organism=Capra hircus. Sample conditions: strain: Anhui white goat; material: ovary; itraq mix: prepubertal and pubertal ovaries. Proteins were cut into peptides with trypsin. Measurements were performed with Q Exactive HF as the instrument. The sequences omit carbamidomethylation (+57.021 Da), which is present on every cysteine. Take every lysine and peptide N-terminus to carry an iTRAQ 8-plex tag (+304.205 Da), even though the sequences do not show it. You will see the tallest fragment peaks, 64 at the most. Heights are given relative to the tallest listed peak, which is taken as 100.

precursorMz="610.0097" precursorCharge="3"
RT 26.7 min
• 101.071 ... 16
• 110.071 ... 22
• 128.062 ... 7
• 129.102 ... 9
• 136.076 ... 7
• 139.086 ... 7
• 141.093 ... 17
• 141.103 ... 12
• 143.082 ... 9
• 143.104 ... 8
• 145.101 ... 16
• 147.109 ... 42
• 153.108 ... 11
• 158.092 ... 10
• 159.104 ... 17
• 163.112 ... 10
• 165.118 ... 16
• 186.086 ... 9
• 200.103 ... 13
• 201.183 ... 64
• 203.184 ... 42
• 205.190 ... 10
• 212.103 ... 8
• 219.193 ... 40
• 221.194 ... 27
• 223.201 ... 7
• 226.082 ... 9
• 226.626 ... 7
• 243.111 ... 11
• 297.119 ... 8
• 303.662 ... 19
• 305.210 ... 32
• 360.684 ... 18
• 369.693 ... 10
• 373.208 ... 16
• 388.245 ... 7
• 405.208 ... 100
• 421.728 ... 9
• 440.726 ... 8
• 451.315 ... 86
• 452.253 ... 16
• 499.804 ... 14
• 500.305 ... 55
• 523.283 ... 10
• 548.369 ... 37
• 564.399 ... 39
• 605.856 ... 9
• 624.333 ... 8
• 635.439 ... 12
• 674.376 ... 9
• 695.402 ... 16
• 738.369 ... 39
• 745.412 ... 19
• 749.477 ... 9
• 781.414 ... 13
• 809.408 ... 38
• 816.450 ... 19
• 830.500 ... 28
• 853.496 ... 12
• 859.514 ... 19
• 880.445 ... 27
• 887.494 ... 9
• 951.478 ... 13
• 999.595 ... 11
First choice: M[+15.9949]ATNAAAQNAIK (confidence 0.99)
Theoretical neutral mass: 1827.0134 Da
Bond coverage: 10 of 11
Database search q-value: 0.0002
Residues whose order the peaks leave open: M1-A2
Fragment ions:
101.071 immonium Q
305.210 tag ion
451.315 y1
523.283 b2
564.399 y2
624.333 b3
635.439 y3
674.376 b4-CH4SO
738.369 b4
745.412 b5-CH4SO
749.477 y4
781.414 a5
809.408 b5
816.450 b6-CH4SO
880.445 b6
951.478 b7